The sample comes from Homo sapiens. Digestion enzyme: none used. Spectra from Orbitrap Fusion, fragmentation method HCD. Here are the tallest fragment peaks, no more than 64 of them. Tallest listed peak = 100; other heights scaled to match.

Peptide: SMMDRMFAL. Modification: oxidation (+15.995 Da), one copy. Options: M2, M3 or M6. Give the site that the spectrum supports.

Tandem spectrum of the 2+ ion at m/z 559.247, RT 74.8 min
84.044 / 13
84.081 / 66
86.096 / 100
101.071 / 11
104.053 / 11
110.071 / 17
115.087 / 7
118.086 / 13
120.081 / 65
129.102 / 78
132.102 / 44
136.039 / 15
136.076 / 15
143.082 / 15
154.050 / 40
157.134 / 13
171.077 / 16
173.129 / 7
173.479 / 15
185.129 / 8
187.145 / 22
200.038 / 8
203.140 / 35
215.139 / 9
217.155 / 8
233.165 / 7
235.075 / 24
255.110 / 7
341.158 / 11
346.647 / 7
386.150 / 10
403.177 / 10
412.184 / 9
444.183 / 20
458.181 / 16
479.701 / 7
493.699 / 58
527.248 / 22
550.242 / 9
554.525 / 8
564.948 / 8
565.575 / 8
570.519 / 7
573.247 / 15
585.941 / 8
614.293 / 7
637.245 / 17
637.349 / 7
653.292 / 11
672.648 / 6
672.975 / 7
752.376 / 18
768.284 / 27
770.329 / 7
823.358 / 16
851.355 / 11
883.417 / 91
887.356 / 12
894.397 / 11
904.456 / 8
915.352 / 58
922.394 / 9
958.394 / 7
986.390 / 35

Localization to M2 is in line with b2 at 235.075 and y7 at 883.417; localization to M3 is not. Take b2 at 235.075, y6 at 752.376 and y7 at 883.417: this evidence fits M2 and not M6. Site = M2; peptide = SM[Oxidation]MDRMFAL.

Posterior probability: 99%
Fragment annotation:
imm L/I	86.096
imm M	104.053
imm F	120.081
y1	132.102
b2-CH4SO	171.077
y2-H2O	185.129
y2	203.140
b2	235.075
internal MDR	403.177
b7++	458.181
b8++	493.699
parent-CH4SO++	527.248
parent-H2O++	550.242
b5-CH4SO	573.247
b5	637.245
y5	637.349
y6	752.376
b6	768.284
b7-CH4SO	851.355
y7	883.417
a7	887.356
b7	915.352
b8-CH4SO	922.394
a8	958.394
b8	986.390